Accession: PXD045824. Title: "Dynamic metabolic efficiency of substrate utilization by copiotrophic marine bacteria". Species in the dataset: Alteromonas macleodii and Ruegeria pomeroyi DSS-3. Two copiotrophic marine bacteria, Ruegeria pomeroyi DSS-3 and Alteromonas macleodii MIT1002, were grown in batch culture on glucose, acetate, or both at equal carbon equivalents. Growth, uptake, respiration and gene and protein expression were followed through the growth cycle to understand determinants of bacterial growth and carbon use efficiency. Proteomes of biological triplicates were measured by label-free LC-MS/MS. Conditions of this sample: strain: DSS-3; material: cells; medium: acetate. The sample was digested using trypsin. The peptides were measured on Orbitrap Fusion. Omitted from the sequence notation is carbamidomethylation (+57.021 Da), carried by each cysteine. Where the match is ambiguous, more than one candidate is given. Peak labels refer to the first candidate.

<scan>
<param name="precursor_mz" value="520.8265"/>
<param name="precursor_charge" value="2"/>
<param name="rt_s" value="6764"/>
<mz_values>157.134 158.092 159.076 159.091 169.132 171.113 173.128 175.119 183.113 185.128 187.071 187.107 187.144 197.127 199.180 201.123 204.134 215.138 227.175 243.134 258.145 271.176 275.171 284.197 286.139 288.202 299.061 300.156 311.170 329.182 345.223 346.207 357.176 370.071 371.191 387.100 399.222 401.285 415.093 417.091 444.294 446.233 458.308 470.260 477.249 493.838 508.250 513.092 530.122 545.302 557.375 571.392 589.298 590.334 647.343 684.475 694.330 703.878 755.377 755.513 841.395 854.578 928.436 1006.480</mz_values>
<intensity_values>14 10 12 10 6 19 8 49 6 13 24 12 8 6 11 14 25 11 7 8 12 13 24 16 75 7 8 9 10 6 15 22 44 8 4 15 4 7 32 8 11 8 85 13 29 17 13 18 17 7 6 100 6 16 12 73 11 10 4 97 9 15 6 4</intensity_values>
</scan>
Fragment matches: 571.392 = y5 | 755.513 = y7 | 458.308 = y4 | 286.139 = b3 | 684.475 = y6 | 175.119 = y1 | 357.176 = b4 | 187.071 = b2 | 171.113 = VA internal | 284.197 = VAI internal | 854.578 = y8 | 157.134 = AI-CO internal | 271.176 = y2-NH3 | 470.260 = b5 | 185.128 = AI internal | 258.145 = a3 | 159.076 = a2 | 199.180 = IL-CO internal | 158.092 = y1-NH3 | 288.202 = y2 | 401.285 = y3 | 227.175 = IL internal | 329.182 = a4 | 399.222 = DVAI internal
Matches:
- ADVAILGLIR - 50%
- ADVALLGLIR - 50%
The I/L forms fit the peaks equally well.